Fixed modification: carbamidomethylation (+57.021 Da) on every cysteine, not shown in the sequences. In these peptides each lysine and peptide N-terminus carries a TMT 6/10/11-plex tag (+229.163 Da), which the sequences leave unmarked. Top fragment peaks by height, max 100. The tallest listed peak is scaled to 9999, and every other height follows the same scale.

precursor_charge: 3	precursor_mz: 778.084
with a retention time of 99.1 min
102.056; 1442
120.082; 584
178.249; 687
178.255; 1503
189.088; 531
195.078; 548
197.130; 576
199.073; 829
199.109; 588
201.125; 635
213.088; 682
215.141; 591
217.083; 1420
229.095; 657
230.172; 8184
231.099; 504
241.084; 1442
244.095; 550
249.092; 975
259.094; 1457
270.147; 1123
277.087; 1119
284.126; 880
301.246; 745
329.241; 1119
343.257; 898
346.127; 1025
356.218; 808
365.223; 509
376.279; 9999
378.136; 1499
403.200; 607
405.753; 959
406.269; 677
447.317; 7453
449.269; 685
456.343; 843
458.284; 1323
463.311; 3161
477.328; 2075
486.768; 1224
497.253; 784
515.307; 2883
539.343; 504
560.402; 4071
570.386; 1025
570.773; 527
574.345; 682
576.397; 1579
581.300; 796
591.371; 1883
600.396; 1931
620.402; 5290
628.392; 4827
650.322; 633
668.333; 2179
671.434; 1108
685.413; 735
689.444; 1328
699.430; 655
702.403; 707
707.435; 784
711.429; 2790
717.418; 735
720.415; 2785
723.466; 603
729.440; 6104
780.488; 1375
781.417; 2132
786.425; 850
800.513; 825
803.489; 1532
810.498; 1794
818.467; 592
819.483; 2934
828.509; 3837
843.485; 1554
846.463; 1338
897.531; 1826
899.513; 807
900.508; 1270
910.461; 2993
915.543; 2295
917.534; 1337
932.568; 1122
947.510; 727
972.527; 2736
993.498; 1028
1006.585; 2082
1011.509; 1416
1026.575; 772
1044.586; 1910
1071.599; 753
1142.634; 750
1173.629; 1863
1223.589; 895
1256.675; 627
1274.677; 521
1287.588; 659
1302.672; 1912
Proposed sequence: GFM[Oxidation]SLETM[Oxidation]ELIVEQSK [0.99]
Modified residues: oxidation on M3 and oxidation on M8
Chemical formula: C96[13C]8H172N20[15N]2O33S2
Bonds covered: 12 of 15
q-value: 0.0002
Peaks accounted for: 102.06 is Imm-E; 120.08 is Imm-F; 230.17 is intact tag; 356.22 is int. ELI; 376.28 is y1; 378.14 is int. ETM[Oxidation]; 406.27 is a2; 463.31 is y2; 574.35 is y3-17; 581.30 is b3; 591.37 is y3; 650.32 is b4-18; 668.33 is b4; 702.40 is y4-18; 717.42 is b5-64; 720.42 is y4; 781.42 is b5; 819.48 is y5; 846.46 is b6-64; 910.46 is b6; 915.54 is y6-17; 932.57 is y6; 947.51 is b7-64; 993.50 is b7-18; 1011.51 is b7; 1223.59 is b9-64; 1287.59 is b9

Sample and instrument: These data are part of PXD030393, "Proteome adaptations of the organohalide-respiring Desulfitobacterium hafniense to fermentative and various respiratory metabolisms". Sample: Desulfitobacterium hafniense DCB-2. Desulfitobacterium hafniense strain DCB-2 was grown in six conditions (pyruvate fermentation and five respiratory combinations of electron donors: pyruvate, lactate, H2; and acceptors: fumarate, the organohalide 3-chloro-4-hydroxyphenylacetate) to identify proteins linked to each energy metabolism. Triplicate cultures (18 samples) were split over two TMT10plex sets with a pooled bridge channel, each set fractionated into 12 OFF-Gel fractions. The sample: strain: DCB-2; material: cells; extract: OFF-Gel peptide fraction; fraction: 01. Proteolysis was carried out with trypsin. Fragmentation: HCD; instrument: Orbitrap Fusion Lumos.